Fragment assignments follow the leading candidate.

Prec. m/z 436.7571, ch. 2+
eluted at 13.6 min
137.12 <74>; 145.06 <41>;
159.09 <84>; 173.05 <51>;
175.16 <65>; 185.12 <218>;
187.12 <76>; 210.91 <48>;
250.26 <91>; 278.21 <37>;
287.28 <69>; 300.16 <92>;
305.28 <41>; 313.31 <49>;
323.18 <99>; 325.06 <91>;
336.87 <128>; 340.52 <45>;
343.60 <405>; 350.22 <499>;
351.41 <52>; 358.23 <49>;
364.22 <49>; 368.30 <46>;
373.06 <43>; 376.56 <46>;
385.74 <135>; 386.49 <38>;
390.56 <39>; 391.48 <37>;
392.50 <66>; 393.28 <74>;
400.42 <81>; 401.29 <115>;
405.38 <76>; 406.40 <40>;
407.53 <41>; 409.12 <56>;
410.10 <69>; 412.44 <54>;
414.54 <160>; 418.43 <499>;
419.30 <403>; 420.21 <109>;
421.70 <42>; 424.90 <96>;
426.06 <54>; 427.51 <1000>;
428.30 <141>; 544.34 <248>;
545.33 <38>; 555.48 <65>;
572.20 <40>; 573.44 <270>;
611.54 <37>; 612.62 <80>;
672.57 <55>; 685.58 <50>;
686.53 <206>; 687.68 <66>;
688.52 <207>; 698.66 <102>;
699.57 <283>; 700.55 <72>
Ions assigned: 185.12 y1, 686.53 y5, 343.60 y5²⁺, 187.12 b2, 688.52 b6, 418.43 b4-H2O, 159.09 a2, 300.16 y2 or b3, 573.44 y4 or b5, 427.51 prec-H2O²⁺, 687.68 y5 isotope
What it could be:
1. SVLK[Label:13C(6)15N(2)]HDR[Label:13C(6)15N(4)]	0.95
Mass error: +0.2 ppm
From protein: 65 kDa membrane protein (NWMN_1872, A6QIG2)
Protein's organism: Staphylococcus aureus
Observed mass: 871.500 Da

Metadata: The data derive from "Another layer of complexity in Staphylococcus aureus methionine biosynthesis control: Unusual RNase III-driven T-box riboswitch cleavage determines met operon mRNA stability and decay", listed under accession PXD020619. The specimen is from Staphylococcus aureus subsp. aureus str. Newman. The protease here was trypsin. Fragmentation: CID. Fragment m/z values are accurate only to about 0.5.